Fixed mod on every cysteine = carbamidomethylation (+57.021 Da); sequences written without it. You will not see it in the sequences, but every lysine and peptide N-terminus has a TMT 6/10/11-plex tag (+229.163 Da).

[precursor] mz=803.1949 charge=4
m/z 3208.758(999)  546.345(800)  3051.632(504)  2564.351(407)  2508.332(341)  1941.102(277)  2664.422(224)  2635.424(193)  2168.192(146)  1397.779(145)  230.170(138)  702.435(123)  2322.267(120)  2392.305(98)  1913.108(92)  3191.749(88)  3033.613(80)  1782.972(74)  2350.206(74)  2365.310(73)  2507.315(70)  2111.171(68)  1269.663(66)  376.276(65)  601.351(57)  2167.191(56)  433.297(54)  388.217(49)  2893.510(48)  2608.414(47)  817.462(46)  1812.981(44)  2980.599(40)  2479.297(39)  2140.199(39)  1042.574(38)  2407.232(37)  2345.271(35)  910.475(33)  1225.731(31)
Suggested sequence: GGLGSP(ox)GPKGDKGEP(ox)GGPGADGVP(ox)GK [very weak]
Neutral mass: 3208.750 Da
Marked peaks:
mz,ion
376.28,y1
433.30,y2
546.35,y3
702.44,y5
817.46,y6
1042.57,y9
1269.66,y12
1812.98,y15
601.35,b5
1225.73,b9
1397.78,b11
1941.10,b14
2111.17,b16
2168.19,b17
2322.27,b19
2508.33,b21
2664.42,b23
1913.11,a14
2140.20,a17
230.17,cleaved tag

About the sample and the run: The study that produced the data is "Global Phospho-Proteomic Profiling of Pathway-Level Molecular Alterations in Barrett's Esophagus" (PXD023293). The sample is from Homo sapiens. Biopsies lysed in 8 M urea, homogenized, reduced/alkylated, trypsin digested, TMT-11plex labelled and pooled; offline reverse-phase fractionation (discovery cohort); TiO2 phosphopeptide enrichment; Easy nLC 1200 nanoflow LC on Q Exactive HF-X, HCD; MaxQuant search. Recorded for this sample: material: esophageal biopsy; multiplexed: Barrett's esophagus, paired adjacent normal and non-Barrett's control biopsies. Proteins were cut into peptides with trypsin. Note that the instrument was Q Exactive HF-X. Fragment m/z values are singly charged equivalents where a charge could be assigned, and as recorded otherwise.